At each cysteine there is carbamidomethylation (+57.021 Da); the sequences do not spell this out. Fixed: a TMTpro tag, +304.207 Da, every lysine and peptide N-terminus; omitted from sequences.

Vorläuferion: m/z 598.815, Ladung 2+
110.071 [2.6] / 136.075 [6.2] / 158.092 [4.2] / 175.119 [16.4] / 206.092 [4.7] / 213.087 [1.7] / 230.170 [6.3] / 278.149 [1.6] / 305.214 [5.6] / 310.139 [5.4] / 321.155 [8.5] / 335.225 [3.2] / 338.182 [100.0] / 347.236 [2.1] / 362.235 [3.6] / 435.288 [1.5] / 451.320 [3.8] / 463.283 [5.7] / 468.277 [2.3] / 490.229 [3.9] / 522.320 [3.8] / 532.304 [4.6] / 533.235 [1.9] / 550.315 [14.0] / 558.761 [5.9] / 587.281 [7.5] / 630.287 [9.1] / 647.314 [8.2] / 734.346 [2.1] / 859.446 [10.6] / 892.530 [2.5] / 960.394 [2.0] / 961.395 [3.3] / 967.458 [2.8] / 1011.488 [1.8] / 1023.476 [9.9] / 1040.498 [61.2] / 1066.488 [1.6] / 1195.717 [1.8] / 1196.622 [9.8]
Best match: GTSPPDYR
Certainty: 0.99
Molecular formula: C46[13C]7H82N12[15N]2O17
Intensity explained: 63%
Bonds covered: 5 of 7
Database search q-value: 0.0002
From protein: TBC1 domain family member 9B (Tbc1d9b, Q5SVR0)
Taxon: Mus musculus
Peaks accounted for: 338.18 = y(2), 175.12 = y(1), 550.32 = b(3), 859.45 = b(6), 1196.62 = prec, 630.29 = y(5)-NH3, 321.16 = y(2)-NH3, 647.31 = y(5), 136.08 = Y immonium, 463.28 = b(2), 305.21 = cleaved tag, 310.14 = int. PPD, 532.30 = b(3)-H2O, 158.09 = y(1)-NH3, 522.32 = a(3), 362.24 = b(1), 734.35 = y(6), 533.24 = y(4)-NH3, 213.09 = int. PD, 435.29 = a(2)

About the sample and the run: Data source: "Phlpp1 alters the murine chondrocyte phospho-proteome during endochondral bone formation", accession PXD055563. The sample analysed here came from Mus musculus. Experimental condition: material: chondrocytes; extract: total protein (unenriched); fraction: 05. Digestion enzyme: trypsin. Run on Orbitrap Fusion Lumos.